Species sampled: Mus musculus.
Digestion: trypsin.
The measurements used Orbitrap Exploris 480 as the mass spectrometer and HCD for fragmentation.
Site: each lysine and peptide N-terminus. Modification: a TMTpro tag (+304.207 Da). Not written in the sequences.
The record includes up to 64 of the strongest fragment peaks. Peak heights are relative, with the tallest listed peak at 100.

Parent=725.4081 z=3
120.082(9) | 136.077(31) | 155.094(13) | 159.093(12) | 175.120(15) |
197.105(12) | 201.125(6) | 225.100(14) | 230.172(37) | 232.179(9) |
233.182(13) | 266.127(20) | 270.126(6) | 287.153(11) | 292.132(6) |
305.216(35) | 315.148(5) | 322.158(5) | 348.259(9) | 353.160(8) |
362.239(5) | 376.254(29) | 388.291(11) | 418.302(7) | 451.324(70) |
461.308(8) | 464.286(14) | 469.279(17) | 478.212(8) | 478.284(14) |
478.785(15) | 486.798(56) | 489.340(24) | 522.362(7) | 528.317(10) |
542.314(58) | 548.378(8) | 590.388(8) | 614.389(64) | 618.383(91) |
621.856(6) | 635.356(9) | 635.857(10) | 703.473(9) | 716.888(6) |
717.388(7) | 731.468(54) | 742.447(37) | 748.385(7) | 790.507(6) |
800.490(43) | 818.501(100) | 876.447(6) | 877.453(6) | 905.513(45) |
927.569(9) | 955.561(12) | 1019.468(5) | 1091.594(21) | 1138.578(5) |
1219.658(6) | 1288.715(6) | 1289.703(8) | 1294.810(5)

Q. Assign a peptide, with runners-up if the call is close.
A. ALEISHQWYQYK (confidence 99%)

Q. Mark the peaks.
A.
  136.077 Imm-Y
  159.093 Imm-W
  197.105 int. SH-CO
  201.125 int. IS
  225.100 int. SH
  266.127 int. HQ
  287.153 int. QW-CO
  292.132 int. YQ
  305.216 cleaved tag
  315.148 int. QW
  348.259 a(1)
  353.160 int. SHQ
  376.254 b(1)
  451.324 y(1)
  469.279 b(6)-H2O++
  478.212 int. QWY
  478.284 b(6)++
  478.785 b(6)++ iso1
  489.340 b(2)
  542.314 b(7)++
  590.388 a(3)
  614.389 y(2)
  618.383 b(3)
  635.356 b(8)++
  635.857 b(8)++ iso1
  703.473 a(4)
  716.888 b(9)++
  717.388 b(9)++ iso1
  731.468 b(4)
  742.447 y(3)
  790.507 a(5)
  800.490 b(5)-H2O
  818.501 b(5)
  905.513 y(4)
  927.569 a(6)
  955.561 b(6)
  1091.594 y(5)
  1219.658 y(6)